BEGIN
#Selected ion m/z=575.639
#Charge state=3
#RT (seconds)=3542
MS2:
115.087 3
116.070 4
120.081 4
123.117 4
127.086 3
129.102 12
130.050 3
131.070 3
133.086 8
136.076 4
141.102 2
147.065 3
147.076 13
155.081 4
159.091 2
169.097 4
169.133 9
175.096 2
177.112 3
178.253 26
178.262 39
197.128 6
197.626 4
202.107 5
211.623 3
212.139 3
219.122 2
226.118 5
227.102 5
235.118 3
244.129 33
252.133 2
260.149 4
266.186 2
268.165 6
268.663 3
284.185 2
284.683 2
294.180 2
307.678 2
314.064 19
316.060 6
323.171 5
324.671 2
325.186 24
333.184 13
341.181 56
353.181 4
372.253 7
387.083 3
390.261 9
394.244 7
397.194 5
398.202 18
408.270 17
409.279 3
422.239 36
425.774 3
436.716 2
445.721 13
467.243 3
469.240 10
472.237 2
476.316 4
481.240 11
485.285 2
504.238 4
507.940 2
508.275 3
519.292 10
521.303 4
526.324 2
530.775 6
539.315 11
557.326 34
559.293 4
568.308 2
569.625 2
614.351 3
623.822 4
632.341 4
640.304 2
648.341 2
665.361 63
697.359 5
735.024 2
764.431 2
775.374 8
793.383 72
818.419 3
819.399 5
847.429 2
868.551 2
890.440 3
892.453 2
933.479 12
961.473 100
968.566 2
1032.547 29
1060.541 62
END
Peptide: SSIRSFDPAVPVAGPPQ
Certainty: very strong
PTMs: none
Theoretical neutral mass: 1723.8893 Da
Matched intensity: 65%
Protein match: Receptor-type tyrosine-protein phosphatase kappa (PTPRK, Q15262)
Position in protein: 529-545
Measured neutral mass: 1723.895 Da
Residues whose order the peaks leave open: S1-D7
Peak assignments:
b9 961.473
b7 793.383
y7 665.361
b10 1060.541
y3 341.181
int(PVAGP) 422.239
y2 244.129
a10 1032.547
int(PVAG) 325.186
y4 398.202
y1 147.076
b8 2+ 445.721
a9 933.479
b9 2+ 481.240
int(PVAGPP) 519.292
y5 469.240
int(VP-CO) 169.133
b7-H2O 775.374
int(VP) 197.128
b10 2+ 530.775
int(PAV) 268.165
y2-H2O 226.118
b7 2+ 397.194
y3-H2O 323.171
y2-NH3 227.102
F immonium 120.081
int(PA) 169.097
int(GP) 155.081
y1-NH3 130.050
b8 890.440
int(GP-CO) 127.086
y6 568.308
y8 764.431
int(GPP) 252.133
b9-H2O 2+ 472.237
y7-NH3 648.341
int(PA-CO) 141.102
b8-H2O 2+ 436.716

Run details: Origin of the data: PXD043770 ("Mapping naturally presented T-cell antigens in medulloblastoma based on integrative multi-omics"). Sample source (organism): Homo sapiens. Digestion enzyme: none used. Measured on Orbitrap Fusion Lumos (HCD).